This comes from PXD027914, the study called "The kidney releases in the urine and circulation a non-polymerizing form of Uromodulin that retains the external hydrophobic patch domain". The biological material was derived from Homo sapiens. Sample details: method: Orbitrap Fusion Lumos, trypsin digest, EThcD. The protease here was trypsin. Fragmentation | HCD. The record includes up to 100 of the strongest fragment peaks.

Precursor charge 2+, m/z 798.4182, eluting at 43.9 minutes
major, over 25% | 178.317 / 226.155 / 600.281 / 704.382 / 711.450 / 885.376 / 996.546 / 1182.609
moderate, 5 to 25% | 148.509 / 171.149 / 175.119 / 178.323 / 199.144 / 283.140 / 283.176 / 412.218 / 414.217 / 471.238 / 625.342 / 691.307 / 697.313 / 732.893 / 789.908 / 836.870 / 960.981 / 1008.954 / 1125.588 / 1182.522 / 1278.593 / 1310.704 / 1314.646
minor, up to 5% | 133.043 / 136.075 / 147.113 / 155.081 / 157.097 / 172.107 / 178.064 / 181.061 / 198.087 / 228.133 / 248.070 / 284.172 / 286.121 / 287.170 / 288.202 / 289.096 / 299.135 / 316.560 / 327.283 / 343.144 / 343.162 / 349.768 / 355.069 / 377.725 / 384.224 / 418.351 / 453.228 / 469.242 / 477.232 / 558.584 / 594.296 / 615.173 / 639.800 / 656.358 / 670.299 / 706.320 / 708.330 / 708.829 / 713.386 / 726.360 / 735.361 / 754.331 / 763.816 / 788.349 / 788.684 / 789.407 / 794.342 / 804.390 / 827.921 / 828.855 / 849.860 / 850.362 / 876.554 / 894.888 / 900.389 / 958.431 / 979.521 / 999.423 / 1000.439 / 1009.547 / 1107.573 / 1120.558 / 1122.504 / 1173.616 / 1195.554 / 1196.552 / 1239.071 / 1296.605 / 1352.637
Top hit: MGPKGEP(+15.99)GDPVNLLR
Confidence in the match: 0.70
Alternatives: none of these 0.30
Precursor neutral mass: 1594.822 Da
Fragment assignments:
GP internal 155.081
y1 175.119
PK internal 226.155
NL internal 228.133
GPK internal 283.176
b3 286.121
y2 288.202
PKGE internal 412.218
b4 414.217
b5-H2O 453.228
b5 471.238
b6 600.281
y13 2+ 704.382
y6 711.450
y14 2+ 732.893
p-H2O 2+ 789.407
p-NH3 2+ 789.908
b9 885.376
y9-NH3 979.521
y9 996.546
y10-H2O 1107.573
y10 1125.588
y11 1182.609
y12 1310.704